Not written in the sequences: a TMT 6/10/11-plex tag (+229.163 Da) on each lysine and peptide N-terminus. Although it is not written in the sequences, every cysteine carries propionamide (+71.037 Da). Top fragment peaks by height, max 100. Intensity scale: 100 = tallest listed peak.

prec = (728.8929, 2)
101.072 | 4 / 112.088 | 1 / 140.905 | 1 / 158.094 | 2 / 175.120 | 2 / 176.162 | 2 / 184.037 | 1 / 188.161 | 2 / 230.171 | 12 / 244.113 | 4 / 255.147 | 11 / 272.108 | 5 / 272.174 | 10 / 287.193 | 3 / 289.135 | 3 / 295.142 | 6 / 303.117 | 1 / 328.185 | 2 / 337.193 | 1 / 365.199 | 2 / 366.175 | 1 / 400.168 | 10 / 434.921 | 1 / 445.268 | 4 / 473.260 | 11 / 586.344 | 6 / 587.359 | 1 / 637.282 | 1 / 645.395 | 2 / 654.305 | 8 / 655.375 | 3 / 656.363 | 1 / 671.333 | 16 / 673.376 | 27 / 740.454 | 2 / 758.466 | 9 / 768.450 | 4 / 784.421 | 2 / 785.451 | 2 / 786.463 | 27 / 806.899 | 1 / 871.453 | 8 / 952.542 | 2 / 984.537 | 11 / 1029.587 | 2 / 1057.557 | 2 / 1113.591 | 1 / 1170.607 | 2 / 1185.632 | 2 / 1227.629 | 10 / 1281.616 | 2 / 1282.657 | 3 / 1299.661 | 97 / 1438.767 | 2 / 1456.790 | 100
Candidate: GGEISIPCQPR [high, 99%]
PTMs: only the fixed ones | Elemental formula: C59[13C]4H106N17[15N]O19S | Monoisotopic mass: 1455.7707 Da | Precursor mass error: +0.4 ppm | Explained intensity: 65% | Bonds covered: 9 of 10 | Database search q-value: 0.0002 | Taxon: Mus musculus | Order taken from the database: P7-C8
Annotated peaks:
1456.790	precursor
673.376	b5
786.463	b6
671.333	y5
230.171	whole tag
473.260	b3
984.537	y8
255.147	y2-NH3
400.168	internal-PCQ
272.174	y2
758.466	a6
654.305	y5-NH3
871.453	y7
586.344	b4
445.268	a3
768.450	b6-H2O
101.072	imm. Q
655.375	b5-H2O
287.193	b1
1057.557	b8
784.421	y6
1185.632	b9
158.094	y1-NH3
175.120	y1
1170.607	y10
1113.591	y9
112.088	imm. R-NH3

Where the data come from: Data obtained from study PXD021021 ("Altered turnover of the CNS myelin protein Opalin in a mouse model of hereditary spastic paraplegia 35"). Species of origin: Mus musculus. Enzyme used for proteolysis: trypsin. Source instrument: LTQ Orbitrap Velos. The software merged each recognised isotope cluster into one peak at charge 1.